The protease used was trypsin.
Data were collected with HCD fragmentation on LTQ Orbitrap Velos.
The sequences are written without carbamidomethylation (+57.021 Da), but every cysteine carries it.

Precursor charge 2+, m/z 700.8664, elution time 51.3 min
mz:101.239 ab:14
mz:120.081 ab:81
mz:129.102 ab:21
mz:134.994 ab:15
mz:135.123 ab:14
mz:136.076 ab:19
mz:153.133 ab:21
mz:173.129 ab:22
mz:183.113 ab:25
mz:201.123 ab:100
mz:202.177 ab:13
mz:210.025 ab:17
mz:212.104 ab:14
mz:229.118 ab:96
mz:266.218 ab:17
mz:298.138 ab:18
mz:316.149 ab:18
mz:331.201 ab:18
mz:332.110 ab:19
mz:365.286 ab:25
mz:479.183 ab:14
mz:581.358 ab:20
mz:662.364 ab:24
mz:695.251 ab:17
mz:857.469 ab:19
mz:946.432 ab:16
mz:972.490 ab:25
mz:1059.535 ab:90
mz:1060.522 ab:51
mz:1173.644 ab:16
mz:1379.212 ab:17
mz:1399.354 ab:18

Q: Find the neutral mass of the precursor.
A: 1399.718 Da; that is (m/z − 1.00728) times 2.

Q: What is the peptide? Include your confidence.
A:
1. LDISDEFSEVIK[Label:13C(6)] [99%]

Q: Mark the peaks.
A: 153.133 [y1] | 266.218 [y2] | 365.286 [y3] | 581.358 [y5] | 857.469 [y7] | 972.490 [y8] | 1059.535 [y9] | 229.118 [b2] | 135.123 [y1-H2O] | 201.123 [a2] | 298.138 [internal DIS-H2O] | 316.149 [internal DIS] | 332.110 [internal SDE] | 120.081 [immonium F]

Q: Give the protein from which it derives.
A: EH domain-containing protein 3 (Ehd3, Q9QXY6), residues 194 to 205; it is shared, with other genes numbering 1.

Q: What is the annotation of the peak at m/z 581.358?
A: m/z 581.358 is due to y5, that is, the last 5 residues (SEVIK), charge 1+.